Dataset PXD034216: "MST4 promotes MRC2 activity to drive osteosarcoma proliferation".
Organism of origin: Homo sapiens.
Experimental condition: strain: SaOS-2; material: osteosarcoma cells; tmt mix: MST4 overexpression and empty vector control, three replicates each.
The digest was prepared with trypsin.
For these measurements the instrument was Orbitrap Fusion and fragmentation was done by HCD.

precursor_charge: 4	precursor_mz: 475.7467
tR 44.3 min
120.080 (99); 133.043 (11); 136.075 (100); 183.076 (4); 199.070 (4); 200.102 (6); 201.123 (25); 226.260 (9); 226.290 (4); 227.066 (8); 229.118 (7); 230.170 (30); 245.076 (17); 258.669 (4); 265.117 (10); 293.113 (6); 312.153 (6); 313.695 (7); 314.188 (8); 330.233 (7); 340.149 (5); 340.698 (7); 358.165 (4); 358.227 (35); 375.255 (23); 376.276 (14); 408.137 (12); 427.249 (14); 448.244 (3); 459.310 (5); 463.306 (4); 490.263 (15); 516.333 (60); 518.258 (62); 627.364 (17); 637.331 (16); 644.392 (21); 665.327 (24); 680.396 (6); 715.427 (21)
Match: (tmt)-QC(cam)FYEDIAQGT(-h2o)K(tmt)
Reliability: probable
Also possible: none
PTMs: a TMT 6/10/11-plex tag on the N-terminus, carbamidomethylation on C2, dehydration on T11 and a TMT 6/10/11-plex tag on K12
Precursor error: -1.3 ppm
Bond coverage: 8 of 11
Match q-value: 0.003
Neutral mass: 1898.958 Da
Fragment annotation:
120.080 (99) = imm(F); 133.043 (11) = imm(C(cam)); 136.075 (100) = imm(Y); 183.076 (4) = unassigned; 199.070 (4) = unassigned; 200.102 (6) = internal AQ; 201.123 (25) = internal DI-CO; 226.260 (9) = unassigned; 226.290 (4) = unassigned; 227.066 (8) = internal ED-H2O; 229.118 (7) = internal DI; 230.170 (30) = tag ion; 245.076 (17) = internal ED; 258.669 (4) = y3++; 265.117 (10) = internal YE-CO; 293.113 (6) = internal YE; 312.153 (6) = unassigned; 313.695 (7) = y4-H2O++; 314.188 (8) = y4-NH3++; 330.233 (7) = a1; 340.149 (5) = unassigned; 340.698 (7) = unassigned; 358.165 (4) = unassigned; 358.227 (35) = b1; 375.255 (23) = unassigned; 376.276 (14) = y1; 408.137 (12) = internal YED; 427.249 (14) = unassigned; 448.244 (3) = unassigned; 459.310 (5) = y2; 463.306 (4) = unassigned; 490.263 (15) = a2; 516.333 (60) = y3; 518.258 (62) = b2; 627.364 (17) = y4-NH3; 637.331 (16) = a3; 644.392 (21) = y4; 665.327 (24) = b3; 680.396 (6) = unassigned; 715.427 (21) = y5